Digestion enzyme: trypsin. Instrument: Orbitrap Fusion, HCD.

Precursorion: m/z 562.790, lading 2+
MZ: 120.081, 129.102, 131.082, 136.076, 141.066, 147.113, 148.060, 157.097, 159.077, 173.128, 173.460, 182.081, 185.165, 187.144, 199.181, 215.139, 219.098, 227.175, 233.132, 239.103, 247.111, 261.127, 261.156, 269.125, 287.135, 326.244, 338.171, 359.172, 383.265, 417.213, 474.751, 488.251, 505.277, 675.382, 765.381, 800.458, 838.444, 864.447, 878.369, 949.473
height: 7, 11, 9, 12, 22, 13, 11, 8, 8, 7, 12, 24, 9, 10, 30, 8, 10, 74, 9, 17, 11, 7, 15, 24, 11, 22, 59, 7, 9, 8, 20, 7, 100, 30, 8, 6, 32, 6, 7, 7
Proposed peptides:
#1 GTQYGIPFNK (prob. 99%)
Mods: none | Calculated monoisotopic mass: 1123.5662 Da | Intensity explained: 45% | Bonds covered: 6 of 9 | Observed mass: 1123.565 Da | Residues the ladder does not order: G1-T2, G5-I6, P7-F8
Interpreted peaks:
120.081	immonium F
129.102	y1-H2O
131.082	a2
136.076	immonium Y
141.066	b2-H2O
147.113	y1
159.077	b2
261.156	y2
269.125	b3-H2O
287.135	b3
359.172	internal PFN
488.251	y4-NH3
505.277	y4
675.382	y6
838.444	y7
949.473	y8-NH3